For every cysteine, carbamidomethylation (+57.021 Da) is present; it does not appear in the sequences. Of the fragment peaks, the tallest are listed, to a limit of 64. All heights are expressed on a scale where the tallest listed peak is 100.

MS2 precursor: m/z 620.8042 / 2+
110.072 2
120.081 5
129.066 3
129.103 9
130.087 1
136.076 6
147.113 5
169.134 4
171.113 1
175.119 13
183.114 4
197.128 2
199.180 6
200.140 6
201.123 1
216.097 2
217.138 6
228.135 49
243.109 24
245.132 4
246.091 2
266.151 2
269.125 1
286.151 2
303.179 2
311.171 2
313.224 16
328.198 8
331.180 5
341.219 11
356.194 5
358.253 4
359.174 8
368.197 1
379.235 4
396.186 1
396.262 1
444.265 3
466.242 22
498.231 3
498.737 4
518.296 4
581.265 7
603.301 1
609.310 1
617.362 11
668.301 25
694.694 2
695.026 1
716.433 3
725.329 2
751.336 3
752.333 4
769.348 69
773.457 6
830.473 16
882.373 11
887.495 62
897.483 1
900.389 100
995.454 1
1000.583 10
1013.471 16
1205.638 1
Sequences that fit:
1. GGLIMTSDYQR [secure, 99%]
Mods: none | Calculated mass: 1239.5918 Da | Precursor error: +1.7 ppm | Matched intensity: 60% | Backbone bonds with an ion: 8 of 10 | Source protein: Cyclin-dependent kinase 8 (CDK8, P49336) | Location: 414-424 | Protein's organism: Homo sapiens | Neutral mass: 1239.594 Da | Order not shown by the fragments: G1-L3
Fragment ions: [(900.389, "y7"), (769.348, "y6"), (228.135, "b3"), (668.301, "y5"), (466.242, "y3"), (313.224, "a4"), (1013.471, "y8"), (175.119, "y1"), (882.373, "y7-H2O"), (341.219, "b4"), (581.265, "y4"), (200.140, "a3"), (217.138, "int. IM-CO"), (136.076, "immonium Y"), (245.132, "int. IM"), (498.231, "y8-H2O(2+)"), (751.336, "y6-H2O"), (303.179, "y2"), (286.151, "y2-NH3"), (171.113, "int. GL"), (995.454, "y8-H2O")]

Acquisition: The sample was taken from Homo sapiens. Fragmented by HCD.